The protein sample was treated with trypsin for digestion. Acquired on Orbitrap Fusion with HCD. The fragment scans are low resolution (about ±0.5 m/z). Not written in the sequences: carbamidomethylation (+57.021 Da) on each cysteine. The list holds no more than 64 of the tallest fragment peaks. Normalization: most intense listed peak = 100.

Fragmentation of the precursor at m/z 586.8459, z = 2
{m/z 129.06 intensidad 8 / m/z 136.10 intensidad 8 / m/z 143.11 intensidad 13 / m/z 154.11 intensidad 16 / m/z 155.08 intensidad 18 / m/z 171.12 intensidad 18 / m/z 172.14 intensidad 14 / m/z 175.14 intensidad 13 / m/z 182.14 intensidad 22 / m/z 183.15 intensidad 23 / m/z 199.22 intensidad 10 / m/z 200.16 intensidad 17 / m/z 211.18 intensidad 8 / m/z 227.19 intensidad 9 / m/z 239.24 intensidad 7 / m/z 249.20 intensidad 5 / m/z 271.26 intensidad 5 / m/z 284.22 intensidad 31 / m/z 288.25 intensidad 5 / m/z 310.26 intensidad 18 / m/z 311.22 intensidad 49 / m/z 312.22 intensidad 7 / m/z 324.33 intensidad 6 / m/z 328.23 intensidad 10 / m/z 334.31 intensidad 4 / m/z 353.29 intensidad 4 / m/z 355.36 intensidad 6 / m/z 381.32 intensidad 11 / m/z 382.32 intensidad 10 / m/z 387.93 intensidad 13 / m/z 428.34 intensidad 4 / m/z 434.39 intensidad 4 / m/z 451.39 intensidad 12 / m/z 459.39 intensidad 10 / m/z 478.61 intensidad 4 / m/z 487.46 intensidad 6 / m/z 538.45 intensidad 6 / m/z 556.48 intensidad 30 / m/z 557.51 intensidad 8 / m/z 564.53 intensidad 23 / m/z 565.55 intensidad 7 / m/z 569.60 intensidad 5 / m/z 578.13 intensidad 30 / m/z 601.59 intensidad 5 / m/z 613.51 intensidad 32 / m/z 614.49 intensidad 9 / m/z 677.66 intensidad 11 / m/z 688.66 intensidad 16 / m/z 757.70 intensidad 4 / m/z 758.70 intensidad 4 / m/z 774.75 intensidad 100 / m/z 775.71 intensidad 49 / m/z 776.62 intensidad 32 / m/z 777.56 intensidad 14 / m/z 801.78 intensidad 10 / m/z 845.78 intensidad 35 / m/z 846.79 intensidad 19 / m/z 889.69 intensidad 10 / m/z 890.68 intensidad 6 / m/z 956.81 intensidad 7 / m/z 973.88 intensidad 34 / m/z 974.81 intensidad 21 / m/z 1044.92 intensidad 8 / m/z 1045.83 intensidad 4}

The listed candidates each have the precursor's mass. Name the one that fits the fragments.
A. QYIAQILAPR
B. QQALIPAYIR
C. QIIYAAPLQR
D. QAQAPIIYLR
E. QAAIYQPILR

(D)

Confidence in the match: secure
Fragment matches: y1 at 175.14, y2 at 288.25, y3 at 451.39, y4 at 564.53, y5 at 677.66, y6 at 774.75, y6++ at 387.93, y7 at 845.78, y8 at 973.88, y8++ at 487.46, y9 at 1044.92, b2 at 200.16, b3 at 328.23, y2-NH3 at 271.26, y3-NH3 at 434.39, y6-NH3 at 757.70, y8-NH3 at 956.81, b2-H2O at 182.14, b2-NH3 at 183.15, b3-H2O at 310.26, b3-NH3 at 311.22, b4-H2O at 381.32, precursor-H2O++ at 578.13, Imm-Y at 136.10, y4 13C at 565.55, y6 13C at 775.71, y7 13C at 846.79, y8 13C at 974.81, y9 13C at 1045.83